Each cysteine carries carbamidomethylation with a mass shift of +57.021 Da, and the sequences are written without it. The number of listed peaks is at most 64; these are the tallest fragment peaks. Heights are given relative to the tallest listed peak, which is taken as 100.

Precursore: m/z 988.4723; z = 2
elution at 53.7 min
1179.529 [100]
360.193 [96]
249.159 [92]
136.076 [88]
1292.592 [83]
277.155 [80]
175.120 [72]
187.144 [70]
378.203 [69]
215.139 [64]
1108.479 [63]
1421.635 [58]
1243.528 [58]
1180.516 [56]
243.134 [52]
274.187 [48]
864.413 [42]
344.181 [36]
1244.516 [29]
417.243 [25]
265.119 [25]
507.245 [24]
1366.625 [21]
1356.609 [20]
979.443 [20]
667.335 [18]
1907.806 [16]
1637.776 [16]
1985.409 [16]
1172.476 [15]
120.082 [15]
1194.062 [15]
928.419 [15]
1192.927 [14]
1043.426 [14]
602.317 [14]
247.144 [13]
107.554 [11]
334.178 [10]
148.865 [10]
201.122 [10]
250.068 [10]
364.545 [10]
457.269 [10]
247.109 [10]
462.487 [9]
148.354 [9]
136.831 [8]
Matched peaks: 175.12 = y_1; 417.24 = y_3; 667.34 = y_5; 928.42 = y_7; 1043.43 = y_8; 1172.48 = y_9; 1243.53 = y_10; 1356.61 = y_11; 277.16 = b_2; 378.20 = b_3; 979.44 = y_8-CH4SO; 1179.53 = y_10-CH4SO; 360.19 = b_3-H2O; 602.32 = b_5-H2O; 1292.59 = b_11-NH3; 249.16 = a_2; 187.14 = int TI-CO; 215.14 = int TI; 243.13 = int IE; 247.11 = int YT-H2O; 265.12 = int YT; 344.18 = int TIE; 457.27 = int TIEI; 507.25 = int YTIE; 136.08 = Imm-Y
Peptide candidates:
- IYTIEIAEDNM[+15.9949]SYLER	secure, 99%
Modified residues: oxidation on M11
Molecular formula: C86H134N20O31S
Calculated monoisotopic mass: 1974.9245 Da
Precursor mass error: +2.8 ppm
Cleavages seen: 10 of 15
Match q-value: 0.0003
Source protein: ABC transporter substrate-binding protein (TPE_1665, S5ZNJ6)
Location: 291-306
Observed mass: 1974.930 Da
Residues whose order the peaks leave open: I1-Y2, I4-E5, N10-M11, S12-Y13, L14-E15

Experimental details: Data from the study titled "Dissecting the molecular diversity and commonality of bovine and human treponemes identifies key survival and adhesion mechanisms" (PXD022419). Recorded for this sample: organism: Treponema pedis; material: cell pellet. Protease for the digest: trypsin. Acquisition was done on Q Exactive.